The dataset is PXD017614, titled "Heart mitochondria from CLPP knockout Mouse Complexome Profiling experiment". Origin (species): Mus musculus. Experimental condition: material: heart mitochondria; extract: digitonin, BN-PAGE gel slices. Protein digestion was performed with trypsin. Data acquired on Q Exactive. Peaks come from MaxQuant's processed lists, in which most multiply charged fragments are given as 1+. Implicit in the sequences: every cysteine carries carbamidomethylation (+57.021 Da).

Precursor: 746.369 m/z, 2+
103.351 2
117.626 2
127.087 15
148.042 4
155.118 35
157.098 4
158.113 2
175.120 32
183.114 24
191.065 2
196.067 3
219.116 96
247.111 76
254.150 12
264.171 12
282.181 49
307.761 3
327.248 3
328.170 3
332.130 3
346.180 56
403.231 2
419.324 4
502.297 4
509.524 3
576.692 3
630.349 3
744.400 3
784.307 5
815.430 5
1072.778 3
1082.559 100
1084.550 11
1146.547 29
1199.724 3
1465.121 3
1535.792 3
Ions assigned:
175.120  y1 +R
403.231  y3 +ID
502.297  y4 +V
630.349  y5 +Q
744.400  y6 +N
815.430  y7 +A
1146.547  y10 +PSM(ox)
247.111  b2 +M(ox)V
346.180  b3 +V
1082.559  y10-CH4SO
183.114  b2-CH4SO
282.181  b3-CH4SO
328.170  b3-H2O
219.116  a2
332.130  internal PSM(ox)
Suggested sequence: M(ox)VVPSM(ox)ANQVIDR
How sure: 99%
Theoretical neutral mass: 1490.7221 Da
Backbone bonds with an ion: 8 of 12
Precursor neutral mass: 1490.723 Da
Stretches of unproven order: M1-V2, P4-M6, I11-D12